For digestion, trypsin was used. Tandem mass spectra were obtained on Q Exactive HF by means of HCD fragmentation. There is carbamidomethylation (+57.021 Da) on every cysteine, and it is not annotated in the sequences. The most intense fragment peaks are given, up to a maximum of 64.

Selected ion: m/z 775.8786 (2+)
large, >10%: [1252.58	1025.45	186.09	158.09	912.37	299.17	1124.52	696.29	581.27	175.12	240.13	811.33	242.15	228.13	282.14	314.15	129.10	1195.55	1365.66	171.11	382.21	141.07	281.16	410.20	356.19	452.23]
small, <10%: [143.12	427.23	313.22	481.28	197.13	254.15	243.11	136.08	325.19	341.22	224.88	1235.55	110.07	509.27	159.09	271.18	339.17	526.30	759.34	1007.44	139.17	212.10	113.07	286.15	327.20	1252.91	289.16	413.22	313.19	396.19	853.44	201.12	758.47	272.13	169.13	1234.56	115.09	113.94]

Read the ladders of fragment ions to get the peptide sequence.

Precursor (2+) at m/z 775.8786: neutral mass 1549.743 Da.

The y ions, taken from the C-terminus, build up from water plus a proton (19.018):
y1 175.12: +156.10 = R
y2 289.16: +114.04 = N
y3 452.23: +163.07 = Y
y4 581.27: +129.04 = E
y5 696.29: +115.02 = D
y6 811.33: +115.04 = D
y7 912.37: +101.04 = T
y8 1025.45: +113.08 = L/I
y9 1124.52: +99.07 = V
y10 1195.55: +71.03 = A
y11 1252.58: +57.03 = G
y12 1365.66: +113.08 = L/I
Whole peptide (MH+) minus the last y ion: 185.09 = a gap that fits A + N, or G + Q (order open)

b series read N-terminus first; origin at a proton (1.007):
b2 186.09: +185.08 = a gap that fits A + N, or G + Q (order open)
b3 299.17: +113.08 = L/I
b4 356.19: +57.02 = G
b5 427.23: +71.04 = A
b6 526.30: +99.07 = V

Partial sequence: [185.08]LGAVLTDDEYNR. Any L could be I.

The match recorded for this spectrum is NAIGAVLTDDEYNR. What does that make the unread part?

185.08 = NA (calculated 185.080)
Its calculated mass is 1549.737 Da, and the precursor gives 1549.743.

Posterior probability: 99%
Fragment annotation:
m/z 1252.58: y11
m/z 1025.45: y8
m/z 186.09: b2
m/z 158.09: a2
m/z 912.37: y7
m/z 299.17: b3
m/z 1124.52: y9
m/z 696.29: y5
m/z 581.27: y4
m/z 175.12: y1
m/z 811.33: y6
m/z 242.15: int AIG
m/z 228.13: int GAV
m/z 282.14: b3-NH3
m/z 1195.55: y10
m/z 1365.66: y12
m/z 171.11: int IG
m/z 281.16: b3-H2O
m/z 410.20: b5-NH3
m/z 356.19: b4
m/z 452.23: y3
m/z 143.12: int IG-CO
m/z 427.23: b5
m/z 136.08: immonium Y
m/z 341.22: int IGAV
m/z 1235.55: y11-NH3
m/z 509.27: b6-NH3
m/z 159.09: a2 13C
m/z 271.18: a3
m/z 339.17: b4-NH3
m/z 526.30: b6
m/z 1007.44: y8-H2O
m/z 289.16: y2
m/z 313.19: int AIGA
m/z 272.13: y2-NH3